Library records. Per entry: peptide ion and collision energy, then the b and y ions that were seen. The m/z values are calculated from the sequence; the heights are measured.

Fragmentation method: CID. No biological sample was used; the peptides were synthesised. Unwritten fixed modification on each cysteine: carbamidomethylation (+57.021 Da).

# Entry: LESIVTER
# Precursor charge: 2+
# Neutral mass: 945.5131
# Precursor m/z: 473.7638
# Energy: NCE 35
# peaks
175.119;0.030 y1
243.134;0.450 b2
252.642;0.020 y4^2
304.162;0.040 y2
330.166;0.080 b3
352.701;0.010 y6^2
405.209;0.200 y3
417.222;0.010 y7^2
443.250;0.060 b4
504.278;0.360 y4
542.318;0.050 b5
617.362;0.110 y5
643.366;0.020 b6
704.394;1.000 y6
833.436;0.030 y7
$$$$

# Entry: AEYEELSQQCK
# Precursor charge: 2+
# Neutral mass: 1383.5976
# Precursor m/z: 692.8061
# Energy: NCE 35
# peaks
201.087;0.020 b2
307.143;0.160 y2
364.150;0.080 b3
435.202;0.250 y3
446.713;0.010 y7^2
493.193;0.130 b4
511.235;0.010 y8^2
563.261;0.580 y4
592.766;1.000 y9^2
622.235;0.230 b5
650.293;0.870 y5
657.288;0.090 y10^2
735.320;0.380 b6
763.377;0.490 y6
822.352;0.400 b7
892.419;0.450 y7
950.410;0.300 b8
1021.462;0.270 y8
1078.469;0.190 b9
1184.525;0.200 y9
1238.499;0.170 b10
$$$$

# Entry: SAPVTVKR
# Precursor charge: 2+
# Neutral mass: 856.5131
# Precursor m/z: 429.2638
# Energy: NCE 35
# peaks
159.076;0.010 b2
175.119;0.010 y1
342.208;0.010 b7^2
350.229;1.000 y6^2
385.748;0.020 y7^2
402.282;0.020 y3
503.330;0.060 y4
602.398;0.020 y5
699.451;0.070 y6
$$$$

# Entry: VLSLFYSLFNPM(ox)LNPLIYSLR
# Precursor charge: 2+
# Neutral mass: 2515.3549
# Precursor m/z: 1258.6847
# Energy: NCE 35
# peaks
375.235;0.040 y3
538.298;0.290 y4
560.344;0.010 b5
651.382;0.060 y5
723.408;0.030 b6
764.466;0.020 y6
810.440;0.010 b7
853.969;0.020 y14^2
861.519;0.470 y7
897.485;0.010 y15^2
923.524;0.050 b8
975.562;0.330 y8
979.016;0.020 y16^2
1052.550;0.130 y17^2
1070.592;0.120 b9
1088.646;0.070 y9
1152.609;0.030 y19^2
1184.635;0.290 b10
1235.682;0.060 y10
1332.734;1.000 y11
1446.777;0.520 y12
1541.807;0.090 b13
1593.846;0.230 y13
1655.850;0.160 b14
1706.930;0.050 y14
1793.962;0.050 y15
1865.987;0.020 b16
1957.025;0.020 y16
1979.071;0.080 b17
$$$$

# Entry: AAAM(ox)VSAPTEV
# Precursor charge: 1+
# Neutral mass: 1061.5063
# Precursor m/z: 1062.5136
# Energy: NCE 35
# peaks
361.154;0.030 b4
445.229;0.170 y4
460.222;0.080 b5
516.266;0.110 y5
547.254;0.080 b6
603.298;0.140 y6
618.292;1.000 b7
702.367;0.090 y7
715.344;0.020 b8
816.392;0.110 b9
849.402;0.060 y8
920.439;0.080 y9
945.435;0.760 b10
$$$$